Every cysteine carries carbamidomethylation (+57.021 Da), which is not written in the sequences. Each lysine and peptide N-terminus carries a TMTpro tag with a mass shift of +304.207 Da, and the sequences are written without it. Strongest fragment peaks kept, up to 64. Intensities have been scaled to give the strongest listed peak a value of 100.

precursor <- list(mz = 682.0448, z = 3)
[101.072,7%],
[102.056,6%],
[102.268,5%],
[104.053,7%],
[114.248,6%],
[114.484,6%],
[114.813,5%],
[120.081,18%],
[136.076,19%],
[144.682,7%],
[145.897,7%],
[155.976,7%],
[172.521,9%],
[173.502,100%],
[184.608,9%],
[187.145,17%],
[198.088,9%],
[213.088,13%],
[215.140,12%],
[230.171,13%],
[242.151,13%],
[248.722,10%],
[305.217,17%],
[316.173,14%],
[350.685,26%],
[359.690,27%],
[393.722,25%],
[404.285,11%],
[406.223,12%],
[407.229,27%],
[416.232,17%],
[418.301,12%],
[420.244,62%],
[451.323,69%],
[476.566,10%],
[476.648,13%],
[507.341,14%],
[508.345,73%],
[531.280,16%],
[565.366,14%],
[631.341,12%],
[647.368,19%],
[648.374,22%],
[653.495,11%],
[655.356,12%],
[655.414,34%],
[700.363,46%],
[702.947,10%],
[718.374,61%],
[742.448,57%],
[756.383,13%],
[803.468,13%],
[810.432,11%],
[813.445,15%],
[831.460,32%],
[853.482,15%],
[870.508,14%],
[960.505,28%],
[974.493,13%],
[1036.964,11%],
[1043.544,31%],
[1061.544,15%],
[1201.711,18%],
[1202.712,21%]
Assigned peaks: {"451.323": "y1", "508.345": "y2", "655.414": "y3", "742.448": "y4", "870.508": "y5", "420.244": "b1", "631.341": "b3", "718.374": "b4", "831.460": "b5", "960.505": "b6", "1061.544": "b7", "853.482": "y5-NH3", "700.363": "b4-H2O", "813.445": "b5-H2O", "1043.544": "b7-H2O", "803.468": "a5", "187.145": "int TL-CO", "215.140": "int TL", "242.151": "int LQ", "101.072": "immonium Q", "102.056": "immonium E", "120.081": "immonium F", "305.217": "whole tag"}
Possible sequences:
1. DPNSIETLQSFGK (secure, 99%)
Modifications: only the fixed ones
Molecular formula: C78[13C]14H148N18[15N]4O29
Calculated monoisotopic mass: 2043.1134 Da
Matched intensity: 51%
Protein match: Presequence protease, mitochondrial (Pitrm1, Q8K411)
Order taken from the database: P2-N3

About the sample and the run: The sample was prepared from Mus musculus. Digested with trypsin. How were the spectra acquired? On Orbitrap Fusion, using HCD.